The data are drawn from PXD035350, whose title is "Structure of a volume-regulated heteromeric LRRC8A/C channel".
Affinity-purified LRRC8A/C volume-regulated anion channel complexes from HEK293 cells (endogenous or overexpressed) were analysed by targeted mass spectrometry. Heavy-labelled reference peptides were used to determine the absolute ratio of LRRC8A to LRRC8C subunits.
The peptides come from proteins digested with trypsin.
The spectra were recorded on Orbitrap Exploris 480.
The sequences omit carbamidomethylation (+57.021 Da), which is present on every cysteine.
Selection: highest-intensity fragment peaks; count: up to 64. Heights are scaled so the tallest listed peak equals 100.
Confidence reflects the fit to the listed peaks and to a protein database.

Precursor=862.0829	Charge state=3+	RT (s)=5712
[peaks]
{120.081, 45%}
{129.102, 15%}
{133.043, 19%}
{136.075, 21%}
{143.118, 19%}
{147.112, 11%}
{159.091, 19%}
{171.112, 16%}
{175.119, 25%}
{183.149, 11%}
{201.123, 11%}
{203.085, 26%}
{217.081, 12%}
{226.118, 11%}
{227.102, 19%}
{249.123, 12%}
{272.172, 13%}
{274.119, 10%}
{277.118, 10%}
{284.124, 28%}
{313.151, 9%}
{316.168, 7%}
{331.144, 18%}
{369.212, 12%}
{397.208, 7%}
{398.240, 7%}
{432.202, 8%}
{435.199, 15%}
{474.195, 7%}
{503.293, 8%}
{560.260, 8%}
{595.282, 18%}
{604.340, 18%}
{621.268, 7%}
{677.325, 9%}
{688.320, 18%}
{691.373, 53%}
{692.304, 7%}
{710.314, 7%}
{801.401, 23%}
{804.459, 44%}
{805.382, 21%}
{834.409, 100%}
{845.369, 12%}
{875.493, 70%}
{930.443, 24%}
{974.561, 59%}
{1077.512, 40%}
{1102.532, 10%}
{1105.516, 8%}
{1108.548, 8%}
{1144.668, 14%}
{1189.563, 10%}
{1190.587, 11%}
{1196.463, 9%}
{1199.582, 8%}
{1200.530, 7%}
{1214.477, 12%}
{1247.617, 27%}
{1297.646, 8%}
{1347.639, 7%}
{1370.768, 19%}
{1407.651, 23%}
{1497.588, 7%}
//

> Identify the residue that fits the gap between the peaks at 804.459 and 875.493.
Delta = 71.034; match: alanine (A) (residue mass 71.037).

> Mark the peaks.
175.119 y1; 503.293 y4; 604.340 y5; 691.373 y6; 804.459 y7; 875.493 y8; 974.561 y9; 1144.668 y11; 1370.768 y13; 277.118 b2; 710.314 b7; 1214.477 b11; 1497.588 b14; 474.195 b5-18; 621.268 b6-18; 692.304 b7-18; 1196.463 b11-18; 249.123 a2; 284.124 PEG internal; 397.208 PEGI internal; 120.081 Imm-F; 133.043 Imm-C(cam)

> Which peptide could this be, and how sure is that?
EFASGFASEQCPEGIVAISTNTLR
Conf.: 99%

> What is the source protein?
Splicing factor 3B subunit 3 (SF3B3, Q15393, Homo sapiens), residues 740 to 763; the same sequence is also encoded elsewhere (other genes: 1).